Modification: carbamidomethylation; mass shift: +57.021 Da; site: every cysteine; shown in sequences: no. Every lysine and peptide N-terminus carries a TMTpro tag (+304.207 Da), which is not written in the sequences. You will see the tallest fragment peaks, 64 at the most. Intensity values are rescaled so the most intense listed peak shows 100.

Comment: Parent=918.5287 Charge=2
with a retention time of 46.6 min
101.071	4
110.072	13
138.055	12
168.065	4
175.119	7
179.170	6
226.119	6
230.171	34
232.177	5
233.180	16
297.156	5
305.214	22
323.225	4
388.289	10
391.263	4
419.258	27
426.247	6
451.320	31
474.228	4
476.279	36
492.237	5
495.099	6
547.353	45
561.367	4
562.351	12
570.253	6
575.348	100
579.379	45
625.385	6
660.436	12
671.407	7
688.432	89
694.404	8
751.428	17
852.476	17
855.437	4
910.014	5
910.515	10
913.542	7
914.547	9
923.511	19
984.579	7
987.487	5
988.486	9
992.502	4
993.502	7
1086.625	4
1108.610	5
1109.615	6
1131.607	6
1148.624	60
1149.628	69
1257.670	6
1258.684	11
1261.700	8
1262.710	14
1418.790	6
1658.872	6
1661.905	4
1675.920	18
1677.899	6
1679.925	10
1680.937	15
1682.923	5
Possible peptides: {"NGVLPQATGDQK": "confident, 99%"}
Calculated mass: 1835.0398 Da | Precursor error: +1.7 ppm | Cleavages seen: 10 of 11 | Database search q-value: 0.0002 | Taxon: Homo sapiens | Stretches of unproven order: P5-Q6
Assigned peaks:
  575.348 b3
  688.432 b4
  1149.628 y8 M+1
  1148.624 y8
  579.379 y2
  547.353 a3
  476.279 b2
  451.320 y1
  419.258 b1
  305.214 whole tag
  923.511 y6
  852.476 y5
  751.428 y4
  562.351 y2-NH3
  660.436 a4
  910.515 precursor-NH3 2+ M+1
  1261.700 y9
  694.404 y3
  671.407 b4-NH3
  913.542 b6
  984.579 b7
  1131.607 y8-NH3
  570.253 internal PQATGD
  1257.670 b10
  226.119 internal PQ
  297.156 internal PQA
  910.014 precursor-NH3 2+
  101.071 immonium Q
  561.367 y2-H2O
  391.263 a1

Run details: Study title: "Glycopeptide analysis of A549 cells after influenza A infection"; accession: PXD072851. Conditions of this sample: organism: Homo sapiens; influenza A virus; strain: A549; material: cells; fraction: F13. Proteolysis: trypsin. Precursor fragmentation: HCD.